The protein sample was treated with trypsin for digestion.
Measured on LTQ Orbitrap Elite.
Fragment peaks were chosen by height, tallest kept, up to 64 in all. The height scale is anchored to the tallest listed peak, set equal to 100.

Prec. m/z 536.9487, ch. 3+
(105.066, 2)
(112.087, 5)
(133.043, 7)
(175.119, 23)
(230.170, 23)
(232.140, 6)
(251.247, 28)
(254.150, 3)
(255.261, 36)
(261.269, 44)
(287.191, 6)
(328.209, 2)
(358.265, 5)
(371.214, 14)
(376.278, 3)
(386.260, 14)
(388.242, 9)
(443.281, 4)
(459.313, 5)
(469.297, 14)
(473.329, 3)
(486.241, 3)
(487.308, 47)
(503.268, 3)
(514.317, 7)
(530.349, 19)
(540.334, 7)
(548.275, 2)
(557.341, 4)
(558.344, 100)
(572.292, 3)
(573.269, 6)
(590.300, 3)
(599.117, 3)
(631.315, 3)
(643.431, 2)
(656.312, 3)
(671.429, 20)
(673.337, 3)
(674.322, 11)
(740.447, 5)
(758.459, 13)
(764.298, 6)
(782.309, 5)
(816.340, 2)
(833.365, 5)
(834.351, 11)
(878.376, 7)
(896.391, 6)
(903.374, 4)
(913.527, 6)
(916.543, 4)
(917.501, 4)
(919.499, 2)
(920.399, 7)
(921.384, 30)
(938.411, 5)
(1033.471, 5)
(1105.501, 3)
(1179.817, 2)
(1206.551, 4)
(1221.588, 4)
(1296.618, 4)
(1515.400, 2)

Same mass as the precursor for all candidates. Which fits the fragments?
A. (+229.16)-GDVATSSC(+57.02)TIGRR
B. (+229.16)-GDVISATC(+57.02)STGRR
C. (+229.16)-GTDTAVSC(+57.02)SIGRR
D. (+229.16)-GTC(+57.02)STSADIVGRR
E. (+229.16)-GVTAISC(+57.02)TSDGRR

E, peptide (+229.16)-GVTAISC(+57.02)TSDGRR.

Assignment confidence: confident
Annotation:
112.087 imm R-NH3
133.043 imm C(cam)
175.119 y1
230.170 cleaved tag
287.191 b1
358.265 a2
371.214 y3-NH3
386.260 b2
388.242 y3
459.313 a3
469.297 b3-H2O
486.241 y4-NH3
487.308 b3
503.268 y4
530.349 a4
540.334 b4-H2O
558.344 b4
572.292 y5-H2O
573.269 y5-NH3
590.300 y5
643.431 a5
671.429 b5
673.337 y6-H2O
674.322 y6-NH3
740.447 b6-H2O
758.459 b6
833.365 y7-H2O
834.351 y7-NH3
920.399 y8-H2O
921.384 y8-NH3
938.411 y8
1105.501 y10-NH3
1206.551 y11-NH3
1221.588 b10